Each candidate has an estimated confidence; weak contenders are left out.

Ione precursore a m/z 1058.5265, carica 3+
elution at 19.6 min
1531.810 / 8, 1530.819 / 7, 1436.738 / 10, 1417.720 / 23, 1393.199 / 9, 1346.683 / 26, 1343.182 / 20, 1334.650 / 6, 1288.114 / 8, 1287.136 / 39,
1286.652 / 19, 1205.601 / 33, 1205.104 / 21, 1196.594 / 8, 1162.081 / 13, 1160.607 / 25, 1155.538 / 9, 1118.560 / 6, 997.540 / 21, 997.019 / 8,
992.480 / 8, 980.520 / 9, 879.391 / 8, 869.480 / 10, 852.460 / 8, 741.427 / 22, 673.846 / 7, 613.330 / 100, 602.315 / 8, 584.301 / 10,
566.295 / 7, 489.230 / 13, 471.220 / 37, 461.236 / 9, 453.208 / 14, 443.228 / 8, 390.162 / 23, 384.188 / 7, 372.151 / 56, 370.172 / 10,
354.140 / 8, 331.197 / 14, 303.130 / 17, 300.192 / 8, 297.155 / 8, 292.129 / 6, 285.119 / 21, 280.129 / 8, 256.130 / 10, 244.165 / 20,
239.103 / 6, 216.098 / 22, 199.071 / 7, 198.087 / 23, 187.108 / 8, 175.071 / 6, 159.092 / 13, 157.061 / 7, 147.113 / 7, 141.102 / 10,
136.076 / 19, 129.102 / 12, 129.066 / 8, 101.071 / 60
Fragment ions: Imm-Q = 101.071, y1-H2O = 129.102, Imm-Y = 136.076, y1 = 147.113, b2-H2O = 157.061, Imm-W = 159.092, b2 = 175.071, int(SV) = 187.108, int(SQ-H2O) = 198.087, int(SQ) = 216.098, y2 = 244.165, b3-H2O = 285.119, int(YQ) = 292.129, int(SVL) = 300.192, b3 = 303.130, y3 = 331.197, int(PGQS) = 370.172, b4-H2O = 372.151, b4 = 390.162, a5 = 461.236, b5-H2O = 471.220, b5 = 489.230, b6-H2O = 584.301, b6 = 602.315, y6 = 613.330, y11²⁺ = 673.846, y7 = 741.427, y8-NH3 = 852.460, y8 = 869.480, y9-NH3 = 980.520, y16²⁺ = 997.019, y9 = 997.540, y10 = 1160.607, y20-NH3²⁺ = 1196.594, y20²⁺ = 1205.104, y20²⁺ M+1 = 1205.601, y22-NH3²⁺ = 1334.650, y22²⁺ = 1343.182, y11 = 1346.683, y12 = 1417.720, y13 = 1530.819, y13 M+1 = 1531.810
Best candidate: SSQSVLYSSNQK[+57.0215]NYLAWYQQKPGQSPK [0.70]

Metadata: Proteolysis: trypsin. How were the spectra acquired? On Q Exactive HF, using HCD.